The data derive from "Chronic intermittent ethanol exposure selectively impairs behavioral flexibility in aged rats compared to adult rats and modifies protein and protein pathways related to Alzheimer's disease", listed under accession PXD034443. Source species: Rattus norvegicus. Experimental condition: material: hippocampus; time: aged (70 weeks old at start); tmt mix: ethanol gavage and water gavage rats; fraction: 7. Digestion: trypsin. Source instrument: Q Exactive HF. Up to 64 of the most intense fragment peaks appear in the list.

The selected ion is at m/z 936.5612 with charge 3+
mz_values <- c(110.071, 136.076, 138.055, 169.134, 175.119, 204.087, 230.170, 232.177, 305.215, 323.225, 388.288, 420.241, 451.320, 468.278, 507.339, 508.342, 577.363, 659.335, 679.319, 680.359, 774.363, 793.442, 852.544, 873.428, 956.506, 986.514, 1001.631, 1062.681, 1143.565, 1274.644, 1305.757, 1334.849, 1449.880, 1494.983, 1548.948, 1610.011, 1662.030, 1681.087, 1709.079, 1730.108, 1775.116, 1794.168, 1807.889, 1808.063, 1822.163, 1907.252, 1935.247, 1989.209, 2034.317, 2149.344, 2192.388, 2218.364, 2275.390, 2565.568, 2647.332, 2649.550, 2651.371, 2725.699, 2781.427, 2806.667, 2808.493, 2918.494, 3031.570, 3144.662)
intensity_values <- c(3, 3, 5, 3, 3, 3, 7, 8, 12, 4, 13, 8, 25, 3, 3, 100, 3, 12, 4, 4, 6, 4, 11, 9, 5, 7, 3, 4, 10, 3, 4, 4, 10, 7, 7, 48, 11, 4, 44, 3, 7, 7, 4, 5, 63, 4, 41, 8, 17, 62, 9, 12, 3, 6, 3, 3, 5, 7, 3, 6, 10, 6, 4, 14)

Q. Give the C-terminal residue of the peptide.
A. Lysine (K).

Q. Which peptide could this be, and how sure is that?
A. [TMTpro]-DK[TMTpro]PLK[TMTpro]DVIIVDC[Trioxidation]GK[TMTpro]
Confidence: 90%
Not ruled out: none in contention

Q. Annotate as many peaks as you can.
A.
305.215,cleaved tag
420.241,b1
451.320,y1
508.342,y2
659.335,y3
774.363,y4
852.544,b2
873.428,y5
986.514,y6
1062.681,b4
1494.983,b5
1610.011,b6
1681.087,a7
1709.079,b7
1794.168,a8
1822.163,b8
1907.252,a9
1935.247,b9
2034.317,b10
2149.344,b11

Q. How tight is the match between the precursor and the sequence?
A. The mass error is -0.1 ppm, as the calculated m/z is 936.5613.

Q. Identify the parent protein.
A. Peptidyl-prolyl cis-trans isomerase B (Ppib, P24368), residues 191 to 204.